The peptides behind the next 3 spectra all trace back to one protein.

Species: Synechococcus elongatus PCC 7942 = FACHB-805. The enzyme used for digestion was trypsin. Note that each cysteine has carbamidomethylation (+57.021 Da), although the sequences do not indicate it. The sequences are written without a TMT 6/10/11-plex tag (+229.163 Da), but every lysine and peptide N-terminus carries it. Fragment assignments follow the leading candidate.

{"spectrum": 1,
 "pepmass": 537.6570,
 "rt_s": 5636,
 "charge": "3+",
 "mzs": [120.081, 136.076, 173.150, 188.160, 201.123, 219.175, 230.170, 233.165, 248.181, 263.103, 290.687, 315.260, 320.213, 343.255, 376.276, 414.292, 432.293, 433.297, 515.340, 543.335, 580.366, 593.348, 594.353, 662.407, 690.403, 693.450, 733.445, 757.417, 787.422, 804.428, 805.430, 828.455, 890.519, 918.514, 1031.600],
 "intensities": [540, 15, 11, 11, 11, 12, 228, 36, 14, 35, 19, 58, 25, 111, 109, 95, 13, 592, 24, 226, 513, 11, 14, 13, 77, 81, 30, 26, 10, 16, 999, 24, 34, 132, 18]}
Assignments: 376.276 -> y1 +K, 433.297 -> y2 +G, 580.366 -> y3 +F, 290.687 -> y3²⁺, 693.450 -> y4 +L, 343.255 -> b1 +I, 414.292 -> b2 +A, 543.335 -> b3 +E, 690.403 -> b4 +F, 805.430 -> b5 +D, 918.514 -> b6 +I, 1031.600 -> b7 +L, 787.422 -> b5-H2O, 315.260 -> a1, 515.340 -> a3, 662.407 -> a4, 890.519 -> a6, 263.103 -> internal-FD, 120.081 -> imm. F, 230.170 -> tag ion
Hits:
  IAEFDILFGK - very high

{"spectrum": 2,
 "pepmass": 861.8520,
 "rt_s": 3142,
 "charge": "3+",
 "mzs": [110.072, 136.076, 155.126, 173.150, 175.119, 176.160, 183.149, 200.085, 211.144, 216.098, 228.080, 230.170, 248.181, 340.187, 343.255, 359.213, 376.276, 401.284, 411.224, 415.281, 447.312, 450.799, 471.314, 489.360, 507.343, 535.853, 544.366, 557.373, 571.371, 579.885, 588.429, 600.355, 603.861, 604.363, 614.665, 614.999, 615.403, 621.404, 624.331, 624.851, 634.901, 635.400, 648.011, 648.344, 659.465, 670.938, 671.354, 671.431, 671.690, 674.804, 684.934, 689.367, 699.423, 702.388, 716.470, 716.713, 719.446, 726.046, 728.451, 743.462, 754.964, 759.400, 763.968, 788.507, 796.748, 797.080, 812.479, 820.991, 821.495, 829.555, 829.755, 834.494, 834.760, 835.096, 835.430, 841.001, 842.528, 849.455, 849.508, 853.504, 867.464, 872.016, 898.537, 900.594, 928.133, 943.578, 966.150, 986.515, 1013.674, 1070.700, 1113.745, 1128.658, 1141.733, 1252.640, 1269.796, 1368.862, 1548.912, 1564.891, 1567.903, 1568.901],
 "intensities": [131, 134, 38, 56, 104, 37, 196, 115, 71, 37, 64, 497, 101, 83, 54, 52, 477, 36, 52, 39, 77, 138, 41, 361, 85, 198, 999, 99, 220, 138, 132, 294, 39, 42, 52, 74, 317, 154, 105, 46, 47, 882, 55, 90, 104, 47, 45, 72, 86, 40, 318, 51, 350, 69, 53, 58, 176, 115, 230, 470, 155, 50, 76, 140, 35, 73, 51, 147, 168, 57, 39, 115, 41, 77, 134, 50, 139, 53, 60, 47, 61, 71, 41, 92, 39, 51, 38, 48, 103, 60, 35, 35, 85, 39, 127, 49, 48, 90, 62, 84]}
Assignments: 376.276 -> y1 +K, 447.312 -> y2 +A, 544.366 -> y3 +P, 615.403 -> y4 +A, 743.462 -> y6 +GA, 842.528 -> y7 +V, 943.578 -> y8 +T, 1128.658 -> y10 +AN, 359.213 -> b1 +E, 716.470 -> b2 +K, 829.555 -> b3 +L, 415.281 -> b3²⁺, 900.594 -> b4 +A, 450.799 -> b4²⁺, 1013.674 -> b5 +L, 507.343 -> b5²⁺, 1070.700 -> b6 +G, 535.853 -> b6²⁺, 1141.733 -> b7 +A, 571.371 -> b7²⁺, 1269.796 -> b8 +Q, 635.400 -> b8²⁺, 1368.862 -> b9 +V, 684.934 -> b9²⁺, 728.451 -> b10²⁺ +S, 763.968 -> b11²⁺ +A, 820.991 -> b12²⁺ +N, 719.446 -> b10-H2O²⁺, 754.964 -> b11-H2O²⁺, 812.479 -> b12-NH3²⁺, 1113.745 -> a7, 216.098 -> internal-NT, 230.170 -> tag ion, 821.495 -> b12²⁺ 13C
Hits:
  EKLALGAQVSANTVGAAPAK - very high

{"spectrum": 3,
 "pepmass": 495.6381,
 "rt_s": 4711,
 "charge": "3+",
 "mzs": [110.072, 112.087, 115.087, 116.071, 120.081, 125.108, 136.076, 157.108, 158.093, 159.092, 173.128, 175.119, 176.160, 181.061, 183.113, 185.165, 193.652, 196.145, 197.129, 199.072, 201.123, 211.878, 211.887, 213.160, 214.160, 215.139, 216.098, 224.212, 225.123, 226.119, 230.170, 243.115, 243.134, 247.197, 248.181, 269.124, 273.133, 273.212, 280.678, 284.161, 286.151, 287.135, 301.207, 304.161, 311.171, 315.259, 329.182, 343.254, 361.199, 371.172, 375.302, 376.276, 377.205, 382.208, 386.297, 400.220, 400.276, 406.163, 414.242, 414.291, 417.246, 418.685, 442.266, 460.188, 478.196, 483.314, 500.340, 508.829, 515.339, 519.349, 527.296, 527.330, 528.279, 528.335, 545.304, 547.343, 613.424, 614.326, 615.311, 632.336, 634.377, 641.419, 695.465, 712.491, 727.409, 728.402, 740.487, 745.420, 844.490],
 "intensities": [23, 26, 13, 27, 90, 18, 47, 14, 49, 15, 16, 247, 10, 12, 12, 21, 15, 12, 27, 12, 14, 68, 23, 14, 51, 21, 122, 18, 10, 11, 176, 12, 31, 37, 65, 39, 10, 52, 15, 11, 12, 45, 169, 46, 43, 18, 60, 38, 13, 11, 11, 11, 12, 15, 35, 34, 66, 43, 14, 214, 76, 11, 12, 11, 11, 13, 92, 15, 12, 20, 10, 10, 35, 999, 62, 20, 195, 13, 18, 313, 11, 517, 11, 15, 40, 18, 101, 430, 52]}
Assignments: 175.119 -> y1 +R, 304.161 -> y2 +E, 417.246 -> y3 +I, 545.304 -> y4 +Q, 632.336 -> y5 +S, 745.420 -> y6 +L, 844.490 -> y7 +V, 301.207 -> b1 +A, 414.291 -> b2 +L, 528.335 -> b3 +N, 641.419 -> b4 +L, 740.487 -> b5 +V, 157.108 -> y1-H2O, 158.093 -> y1-NH3, 286.151 -> y2-H2O, 287.135 -> y2-NH3, 400.220 -> y3-NH3, 527.296 -> y4-H2O, 528.279 -> y4-NH3, 614.326 -> y5-H2O, 615.311 -> y5-NH3, 727.409 -> y6-H2O, 273.212 -> a1, 386.297 -> a2, 500.340 -> a3, 613.424 -> a4, 712.491 -> a5, 173.128 -> internal-LS-CO, 183.113 -> internal-LS-H2O, 185.165 -> internal-LV-CO, 201.123 -> internal-LS, 213.160 -> internal-LV, 215.139 -> internal-IE-CO, 216.098 -> internal-SQ, 225.123 -> internal-IE-H2O, 243.134 -> internal-IE, 311.171 -> internal-LSQ-H2O, 329.182 -> internal-LSQ, 442.266 -> internal-LSQI, 112.087 -> imm. R-NH3, 230.170 -> tag ion
Hits:
  ALNLVLSQIER - very high

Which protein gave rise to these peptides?
Protein RecA (recA, Q31RD9).

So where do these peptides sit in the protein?
ALNLVLSQIER (15-25), IAEFDILFGK (262-271), EKLALGAQVSANTVGAAPAK (330-349).

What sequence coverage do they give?
Coverage by residue: 41 of 356 (12%).